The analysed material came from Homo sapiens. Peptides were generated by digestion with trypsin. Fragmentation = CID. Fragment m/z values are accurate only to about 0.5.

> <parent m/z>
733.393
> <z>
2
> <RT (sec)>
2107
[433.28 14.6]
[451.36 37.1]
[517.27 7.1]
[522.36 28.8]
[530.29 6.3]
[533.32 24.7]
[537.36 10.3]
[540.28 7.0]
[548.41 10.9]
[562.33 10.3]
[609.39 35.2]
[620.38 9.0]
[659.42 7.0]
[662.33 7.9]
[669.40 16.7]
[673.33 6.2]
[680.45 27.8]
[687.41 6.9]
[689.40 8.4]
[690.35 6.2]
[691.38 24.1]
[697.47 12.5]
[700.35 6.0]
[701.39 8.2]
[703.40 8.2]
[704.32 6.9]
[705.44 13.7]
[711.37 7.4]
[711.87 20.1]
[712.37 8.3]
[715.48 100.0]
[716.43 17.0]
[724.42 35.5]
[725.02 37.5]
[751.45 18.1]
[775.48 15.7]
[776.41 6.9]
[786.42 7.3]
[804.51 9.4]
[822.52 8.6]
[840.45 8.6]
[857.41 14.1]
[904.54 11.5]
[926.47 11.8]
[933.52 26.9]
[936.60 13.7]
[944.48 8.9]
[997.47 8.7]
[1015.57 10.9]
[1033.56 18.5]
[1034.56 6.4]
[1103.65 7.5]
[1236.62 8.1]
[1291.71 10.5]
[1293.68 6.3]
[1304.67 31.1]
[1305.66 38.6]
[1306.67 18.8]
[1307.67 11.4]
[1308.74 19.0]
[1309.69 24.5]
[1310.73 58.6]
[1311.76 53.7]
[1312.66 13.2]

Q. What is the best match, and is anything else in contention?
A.
1) SDIDVNAAASAK[+304.2071] - high

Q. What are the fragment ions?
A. 433.28 -> y1-H2O, 451.36 -> y1, 522.36 -> y2, 530.29 -> b5, 609.39 -> y3, 662.33 -> y4-H2O, 680.45 -> y4, 687.41 -> a7, 715.48 -> b7, 716.43 -> b7 isotope, 724.42 -> precursor-H2O^2+, 751.45 -> y5, 786.42 -> b8, 804.51 -> y6-H2O, 822.52 -> y6, 840.45 -> b9-NH3, 857.41 -> b9, 926.47 -> b10-H2O, 936.60 -> y7, 944.48 -> b10, 997.47 -> b11-H2O, 1015.57 -> b11

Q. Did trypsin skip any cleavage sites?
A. The peptide contains none.

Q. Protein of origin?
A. CLIP-associating protein 1 (CLASP1, Q7Z460), residues 600 to 611.

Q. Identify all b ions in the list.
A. b5, b7, b8, b9, b10 and b11.

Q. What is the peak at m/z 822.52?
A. The signal at m/z 822.52 corresponds to y6, namely the last 6 residues (AAASAK), charge 1+.